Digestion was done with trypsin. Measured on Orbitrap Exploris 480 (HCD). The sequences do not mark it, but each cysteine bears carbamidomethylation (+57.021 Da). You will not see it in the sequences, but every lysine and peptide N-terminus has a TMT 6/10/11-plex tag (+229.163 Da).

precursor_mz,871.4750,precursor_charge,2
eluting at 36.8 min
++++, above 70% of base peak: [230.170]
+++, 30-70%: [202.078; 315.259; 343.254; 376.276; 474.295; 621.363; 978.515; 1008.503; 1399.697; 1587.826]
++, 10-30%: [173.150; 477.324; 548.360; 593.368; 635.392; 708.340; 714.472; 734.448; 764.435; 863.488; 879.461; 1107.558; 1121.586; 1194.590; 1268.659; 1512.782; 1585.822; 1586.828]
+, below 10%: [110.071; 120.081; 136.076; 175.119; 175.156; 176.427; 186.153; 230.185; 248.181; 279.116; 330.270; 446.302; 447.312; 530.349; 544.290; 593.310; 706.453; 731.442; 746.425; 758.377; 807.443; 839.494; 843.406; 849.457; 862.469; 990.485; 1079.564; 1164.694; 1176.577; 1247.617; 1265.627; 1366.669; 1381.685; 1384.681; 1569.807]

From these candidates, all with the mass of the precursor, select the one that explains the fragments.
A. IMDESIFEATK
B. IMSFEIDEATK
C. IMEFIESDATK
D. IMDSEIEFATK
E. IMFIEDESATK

Candidate E.

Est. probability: 0.99
Interpreted peaks:
| m/z | ion |
|---|---|
| 120.081 | immonium F |
| 230.170 | cleaved tag |
| 279.116 | internal MF |
| 315.259 | a1 |
| 343.254 | b1 |
| 376.276 | y1 |
| 446.302 | a2 |
| 474.295 | b2 |
| 477.324 | y2 |
| 530.349 | y3-H2O |
| 548.360 | y3 |
| 593.368 | a3 |
| 621.363 | b3 |
| 635.392 | y4 |
| 706.453 | a4 |
| 734.448 | b4 |
| 746.425 | y5-H2O |
| 764.435 | y5 |
| 862.469 | precursor-H2O²⁺ |
| 863.488 | b5 |
| 879.461 | y6 |
| 978.515 | b6 |
| 990.485 | y7-H2O |
| 1008.503 | y7 |
| 1079.564 | a7 |
| 1107.558 | b7 |
| 1121.586 | y8 |
| 1176.577 | b8-H2O |
| 1194.590 | b8 |
| 1247.617 | b9-H2O |
| 1265.627 | b9 |
| 1268.659 | y9 |
| 1366.669 | b10 |
| 1381.685 | y10-H2O |
| 1399.697 | y10 |